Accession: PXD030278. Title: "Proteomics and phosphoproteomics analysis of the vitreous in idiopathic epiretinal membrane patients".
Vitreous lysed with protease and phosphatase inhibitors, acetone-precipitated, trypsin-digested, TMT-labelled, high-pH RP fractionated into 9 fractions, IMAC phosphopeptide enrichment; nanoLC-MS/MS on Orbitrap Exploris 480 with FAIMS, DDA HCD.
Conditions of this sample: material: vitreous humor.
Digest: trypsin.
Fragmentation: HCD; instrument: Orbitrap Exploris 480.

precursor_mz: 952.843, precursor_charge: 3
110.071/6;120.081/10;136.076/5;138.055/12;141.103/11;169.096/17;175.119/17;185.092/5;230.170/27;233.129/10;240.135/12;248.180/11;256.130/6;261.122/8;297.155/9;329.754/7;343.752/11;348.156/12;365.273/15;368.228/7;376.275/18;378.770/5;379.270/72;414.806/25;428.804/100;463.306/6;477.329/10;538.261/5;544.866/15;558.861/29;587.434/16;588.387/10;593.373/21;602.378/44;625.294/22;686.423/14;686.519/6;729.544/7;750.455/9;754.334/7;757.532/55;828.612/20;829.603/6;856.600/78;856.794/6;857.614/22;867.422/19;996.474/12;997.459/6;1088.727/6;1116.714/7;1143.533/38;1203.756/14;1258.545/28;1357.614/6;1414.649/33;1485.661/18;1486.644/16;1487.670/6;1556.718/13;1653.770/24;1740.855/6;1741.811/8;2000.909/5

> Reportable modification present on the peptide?
Yes, record a TMT 6/10/11-plex tag on the N-terminus and a TMT 6/10/11-plex tag on K1.

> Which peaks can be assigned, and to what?
175.119 y1; 538.261 y4; 625.294 y5; 754.334 y6; 867.422 y7; 1143.533 y9; 1258.545 y10; 1357.614 y11; 1414.649 y12; 1556.718 y14; 1653.770 y15; 2000.909 y18; 587.434 b1; 343.752 b2++; 757.532 b3; 379.270 b3++; 856.600 b4; 428.804 b4++; 477.329 b5++; 1116.714 b6; 558.861 b6++; 1203.756 b7; 602.378 b7++; 686.423 b9++; 750.455 b11++; 261.122 y4-NH3++; 593.373 b7-H2O++; 729.544 a3; 1088.727 a6; 141.103 int. PA-CO; 169.096 int. PA; 185.092 int. SP; 240.135 int. PAA; 256.130 int. SPA; 297.155 int. PAAG; 348.156 int. PYS; 120.081 imm(F); 136.076 imm(Y); 230.170 cleaved tag

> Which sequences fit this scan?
{"(+229.16)-K(+229.16)VAVPYSPAAGVDFELESFSER": "99%"}

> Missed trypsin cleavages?
1, on the C-terminal side of K1.

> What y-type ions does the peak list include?
y1, y4, y5, y6, y7, y9, y10, y11, y12, y14, y15 and y18.